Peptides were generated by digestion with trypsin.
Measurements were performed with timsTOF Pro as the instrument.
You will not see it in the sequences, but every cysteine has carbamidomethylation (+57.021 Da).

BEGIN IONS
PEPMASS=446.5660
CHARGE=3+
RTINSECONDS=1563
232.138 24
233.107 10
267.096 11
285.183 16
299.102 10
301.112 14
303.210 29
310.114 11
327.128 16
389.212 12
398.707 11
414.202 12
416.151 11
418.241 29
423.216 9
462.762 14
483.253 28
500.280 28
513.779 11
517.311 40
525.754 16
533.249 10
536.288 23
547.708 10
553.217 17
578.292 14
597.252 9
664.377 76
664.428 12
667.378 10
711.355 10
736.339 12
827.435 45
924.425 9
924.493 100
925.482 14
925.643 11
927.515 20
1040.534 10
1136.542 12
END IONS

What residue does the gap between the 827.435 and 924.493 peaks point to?
Taking the difference yields 97.058, in agreement with proline (P), residue mass 97.053.

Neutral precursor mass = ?
1336.676 Da, found by subtracting 1.00728 from the m/z and multiplying the difference by 3.

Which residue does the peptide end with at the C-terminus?
It is lysine (K).

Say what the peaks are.
303.210 y(2), 418.241 y(3), 517.311 y(4), 664.377 y(5), 827.435 y(6), 924.493 y(7), 414.202 b(4), 500.280 y(4)-NH3, 1136.542 y(9)-NH3, 327.128 int. NDP

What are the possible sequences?
ALNDPYFVDRK (prob. 0.99)

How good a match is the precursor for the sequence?
m/z calculated: 446.5665. Resulting error: -1.0 ppm.

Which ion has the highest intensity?
m/z 924.493 = y(7); the last 7 residues (PYFVDRK), charge 1+.

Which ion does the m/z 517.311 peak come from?
Peak at m/z 517.311, assigned y(4): the last 4 residues (VDRK), charge 1+.